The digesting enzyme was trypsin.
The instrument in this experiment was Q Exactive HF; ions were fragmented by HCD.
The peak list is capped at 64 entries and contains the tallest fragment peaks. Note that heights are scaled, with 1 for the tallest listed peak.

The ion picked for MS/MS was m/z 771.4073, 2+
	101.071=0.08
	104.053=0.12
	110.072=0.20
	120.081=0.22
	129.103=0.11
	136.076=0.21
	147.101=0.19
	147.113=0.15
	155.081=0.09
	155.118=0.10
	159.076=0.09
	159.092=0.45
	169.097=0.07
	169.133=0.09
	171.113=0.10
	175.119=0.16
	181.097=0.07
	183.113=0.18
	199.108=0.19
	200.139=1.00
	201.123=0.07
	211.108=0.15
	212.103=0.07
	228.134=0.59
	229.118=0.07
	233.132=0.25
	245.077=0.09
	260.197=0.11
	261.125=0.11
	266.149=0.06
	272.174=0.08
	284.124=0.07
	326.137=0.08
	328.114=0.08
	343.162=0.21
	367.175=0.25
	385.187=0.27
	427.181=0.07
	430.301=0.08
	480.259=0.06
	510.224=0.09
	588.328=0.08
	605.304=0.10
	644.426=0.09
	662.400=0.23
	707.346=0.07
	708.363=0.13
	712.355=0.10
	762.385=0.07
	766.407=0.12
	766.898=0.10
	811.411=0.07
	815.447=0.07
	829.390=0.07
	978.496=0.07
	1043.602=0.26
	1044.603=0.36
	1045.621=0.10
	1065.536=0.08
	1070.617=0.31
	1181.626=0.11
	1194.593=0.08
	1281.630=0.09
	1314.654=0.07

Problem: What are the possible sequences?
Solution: NLDEPDDVTLAVIK, probability 0.99

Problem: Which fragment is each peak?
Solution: y1-18 129.103 | y1 147.113 | a2 200.139 | b2-17 211.108 | b2 228.134 | y2 260.197 | b3-17 326.137 | internal PDD 328.114 | b3 343.162 | internal PDDV 427.181 | y4 430.301 | y6 644.426 | y10 1070.617 | y11-18 1181.626